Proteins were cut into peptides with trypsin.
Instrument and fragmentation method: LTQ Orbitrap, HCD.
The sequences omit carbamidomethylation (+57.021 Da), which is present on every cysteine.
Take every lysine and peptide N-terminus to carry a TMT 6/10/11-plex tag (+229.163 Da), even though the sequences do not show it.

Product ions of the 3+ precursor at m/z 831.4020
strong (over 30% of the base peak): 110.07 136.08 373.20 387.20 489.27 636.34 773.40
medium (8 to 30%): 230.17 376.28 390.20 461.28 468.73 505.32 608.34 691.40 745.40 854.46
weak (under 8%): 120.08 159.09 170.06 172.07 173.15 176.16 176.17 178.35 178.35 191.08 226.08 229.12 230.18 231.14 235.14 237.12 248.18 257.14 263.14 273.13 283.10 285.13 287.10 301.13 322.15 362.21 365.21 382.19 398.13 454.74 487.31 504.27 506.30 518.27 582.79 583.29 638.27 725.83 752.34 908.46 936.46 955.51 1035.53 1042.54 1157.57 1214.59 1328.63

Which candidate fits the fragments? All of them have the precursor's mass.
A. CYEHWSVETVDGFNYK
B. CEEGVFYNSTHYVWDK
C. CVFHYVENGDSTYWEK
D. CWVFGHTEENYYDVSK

C, namely CVFHYVENGDSTYWEK. Series b and y, matched ions: 2 for A, 2 for B, 20 for C and 2 for D.

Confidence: 0.99
Fragment assignments:
636.34,b3
110.07,imm. H
387.20,b4^2
489.27,b2
773.40,b4
136.08,imm. Y
505.32,y2
376.28,y1
691.40,y3
230.17,cleaved tag
390.20,b1
468.73,b5^2
745.40,a4
608.34,a3
854.46,y4
461.28,a2
235.14,int(YV-CO)
936.46,b5
120.08,imm. F
159.09,imm. W
362.21,a1
1042.54,y6
518.27,b6^2
583.29,b7^2 13C
955.51,y5
908.46,a5
487.31,y2-H2O
273.13,int(HY-CO)
582.79,b7^2
301.13,int(HY)
263.14,int(YV)
257.14,int(FH-CO)
1035.53,b6
229.12,int(VE)
285.13,int(FH)
287.10,int(NGD)
725.83,b10^2
1214.59,y8
1157.57,y7
172.07,int(NG)
1328.63,y9